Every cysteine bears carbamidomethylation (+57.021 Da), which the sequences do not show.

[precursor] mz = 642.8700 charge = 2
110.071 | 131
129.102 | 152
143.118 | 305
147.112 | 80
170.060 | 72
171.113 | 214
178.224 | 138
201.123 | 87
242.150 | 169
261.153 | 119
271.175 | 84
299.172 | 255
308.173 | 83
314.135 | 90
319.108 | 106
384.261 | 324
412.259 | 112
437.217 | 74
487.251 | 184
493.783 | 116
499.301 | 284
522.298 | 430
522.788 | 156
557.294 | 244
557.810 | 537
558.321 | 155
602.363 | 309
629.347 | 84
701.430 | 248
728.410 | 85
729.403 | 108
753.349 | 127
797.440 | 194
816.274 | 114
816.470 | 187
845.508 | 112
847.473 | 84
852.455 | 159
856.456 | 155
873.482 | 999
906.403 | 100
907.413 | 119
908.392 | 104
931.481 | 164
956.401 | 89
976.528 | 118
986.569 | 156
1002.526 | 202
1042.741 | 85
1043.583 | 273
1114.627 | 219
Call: GIAGLGDVAEVRK [0.50] or GLAGLGDVAEVRK [0.50]
The I/L forms fit the peaks equally well.
What each peak is (top candidate): y1-H2O at 129.102; a2 at 143.118; y1 at 147.112; b2 at 171.113; b3 at 242.150; a4 at 271.175; b4 at 299.172; a5 at 384.261; b5 at 412.259; y9++ at 493.783; y10++ at 522.298; y11++ at 557.810; y5 at 602.363; y6 at 701.430; y7 at 816.470; y8-NH3 at 856.456; y8 at 873.482; y9 at 986.569; y10 at 1043.583; y11 at 1114.627

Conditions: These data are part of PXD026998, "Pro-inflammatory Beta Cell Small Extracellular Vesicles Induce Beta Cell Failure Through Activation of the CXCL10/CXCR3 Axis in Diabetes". The biological source of the sample is Mus musculus. Pelleted small EVs lysed in 2% SDS, BCA quantified, trypsin digested overnight; nanoLC-MS/MS on Orbitrap Fusion Lumos in data-dependent mode; MaxQuant/Andromeda search against mouse SwissProt, label-free with match between runs. Recorded for this sample: strain: MIN6; material: small extracellular vesicles from beta cells; treatment: pro-inflammatory cytokines. The enzyme used for digestion was trypsin. Measured on Orbitrap Fusion Lumos (HCD).